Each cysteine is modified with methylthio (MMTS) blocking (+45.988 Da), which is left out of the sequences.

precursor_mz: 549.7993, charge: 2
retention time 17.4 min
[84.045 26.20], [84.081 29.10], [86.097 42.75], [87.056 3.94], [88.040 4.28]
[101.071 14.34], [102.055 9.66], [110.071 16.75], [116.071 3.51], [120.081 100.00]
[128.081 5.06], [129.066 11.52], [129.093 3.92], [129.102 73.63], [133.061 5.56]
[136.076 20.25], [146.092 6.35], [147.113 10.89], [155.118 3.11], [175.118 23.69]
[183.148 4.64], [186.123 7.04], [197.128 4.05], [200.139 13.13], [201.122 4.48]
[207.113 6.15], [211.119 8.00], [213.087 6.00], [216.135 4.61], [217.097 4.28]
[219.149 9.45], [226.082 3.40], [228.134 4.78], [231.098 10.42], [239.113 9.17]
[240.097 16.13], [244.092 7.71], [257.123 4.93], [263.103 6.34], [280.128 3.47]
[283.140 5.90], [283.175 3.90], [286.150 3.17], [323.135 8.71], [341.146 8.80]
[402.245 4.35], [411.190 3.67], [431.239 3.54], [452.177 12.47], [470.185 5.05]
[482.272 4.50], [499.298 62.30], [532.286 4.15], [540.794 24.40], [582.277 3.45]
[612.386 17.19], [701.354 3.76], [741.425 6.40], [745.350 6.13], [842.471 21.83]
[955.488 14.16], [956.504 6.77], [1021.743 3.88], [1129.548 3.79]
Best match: QQTEIPVQR, 99%
Elemental formula: C46H79N15O16; Theoretical neutral mass: 1097.5829 Da; Precursor mass error: +1.0 ppm; Share of listed intensity explained: 38%; Bond coverage: 6 of 8; Precursor neutral mass: 1097.584 Da; Order not fixed by the main ion series: V7-Q8
Annotation:
[84.045 26.20] Imm-E-H2O, [84.081 29.10] ?, [86.097 42.75] Imm-L/I, [87.056 3.94] ?, [88.040 4.28] ?
[101.071 14.34] a1, [102.055 9.66] Imm-E, [110.071 16.75] ?, [116.071 3.51] ?, [120.081 100.00] ?
[128.081 5.06] ?, [129.066 11.52] ?, [129.093 3.92] ?, [129.102 73.63] ?, [133.061 5.56] ?
[136.076 20.25] ?, [146.092 6.35] ?, [147.113 10.89] ?, [155.118 3.11] ?, [175.118 23.69] y1
[183.148 4.64] ?, [186.123 7.04] ?, [197.128 4.05] ?, [200.139 13.13] ?, [201.122 4.48] ?
[207.113 6.15] ?, [211.119 8.00] ?, [213.087 6.00] ?, [216.135 4.61] ?, [217.097 4.28] ?
[219.149 9.45] ?, [226.082 3.40] ?, [228.134 4.78] ?, [231.098 10.42] ?, [239.113 9.17] b2-H2O
[240.097 16.13] b2-NH3, [244.092 7.71] ?, [257.123 4.93] b2, [263.103 6.34] ?, [280.128 3.47] ?
[283.140 5.90] ?, [283.175 3.90] ?, [286.150 3.17] y2-NH3, [323.135 8.71] ?, [341.146 8.80] b3-NH3
[402.245 4.35] y3, [411.190 3.67] ?, [431.239 3.54] ?, [452.177 12.47] ?, [470.185 5.05] b4-NH3
[482.272 4.50] y4-NH3, [499.298 62.30] y4, [532.286 4.15] ?, [540.794 24.40] prec-H2O++, [582.277 3.45] ?
[612.386 17.19] y5, [701.354 3.76] ?, [741.425 6.40] y6, [745.350 6.13] ?, [842.471 21.83] y7
[955.488 14.16] ?, [956.504 6.77] ?, [1021.743 3.88] ?, [1129.548 3.79] ?

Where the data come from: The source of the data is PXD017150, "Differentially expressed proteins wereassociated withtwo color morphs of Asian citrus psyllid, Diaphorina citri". The sample derives from Diaphorina citri. Proteins were digested with trypsin. MS/MS acquired on Q Exactive.